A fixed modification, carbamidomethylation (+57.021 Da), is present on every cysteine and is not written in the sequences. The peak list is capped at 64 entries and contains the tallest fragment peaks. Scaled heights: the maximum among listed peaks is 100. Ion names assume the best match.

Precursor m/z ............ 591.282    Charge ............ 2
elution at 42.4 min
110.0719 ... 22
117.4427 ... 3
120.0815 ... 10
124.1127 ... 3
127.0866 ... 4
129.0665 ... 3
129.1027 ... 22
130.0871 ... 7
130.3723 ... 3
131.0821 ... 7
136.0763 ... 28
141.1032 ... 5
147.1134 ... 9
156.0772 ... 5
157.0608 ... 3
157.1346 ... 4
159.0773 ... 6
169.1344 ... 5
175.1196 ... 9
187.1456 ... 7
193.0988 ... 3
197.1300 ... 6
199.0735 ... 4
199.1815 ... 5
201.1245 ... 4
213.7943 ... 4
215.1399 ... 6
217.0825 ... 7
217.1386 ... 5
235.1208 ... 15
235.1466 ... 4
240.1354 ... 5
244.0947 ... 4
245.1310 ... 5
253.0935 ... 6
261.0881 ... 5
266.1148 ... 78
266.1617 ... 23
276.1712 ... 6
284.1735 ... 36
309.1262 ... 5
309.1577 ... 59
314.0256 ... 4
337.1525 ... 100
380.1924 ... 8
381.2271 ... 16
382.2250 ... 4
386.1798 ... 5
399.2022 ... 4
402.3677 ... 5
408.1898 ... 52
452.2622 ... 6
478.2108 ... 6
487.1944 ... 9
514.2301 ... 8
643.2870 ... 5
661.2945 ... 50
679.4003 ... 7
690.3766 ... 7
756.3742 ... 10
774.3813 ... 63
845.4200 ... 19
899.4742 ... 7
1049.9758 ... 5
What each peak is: 147.1134: y1, 284.1735: y2, 399.2022: y3, 514.2301: y4, 661.2945: y5, 774.3813: y6, 845.4200: y7, 266.1148: b3, 337.1525: b4, 408.1898: b5, 129.1027: y1-H2O, 130.0871: y1-NH3, 266.1617: y2-H2O, 643.2870: y5-H2O, 756.3742: y6-H2O, 309.1577: a4, 380.1924: a5, 240.1354: int(PAA), 253.0935: int(DH), 110.0719: imm H, 120.0815: imm F
Best candidate: (-17.03)-QGPAALFDDHK
Confidence: secure
Not ruled out: none close
Species: Homo sapiens; Order taken from the database: Q1-P3

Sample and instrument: The origin of the sample is Homo sapiens. These are HCD spectra.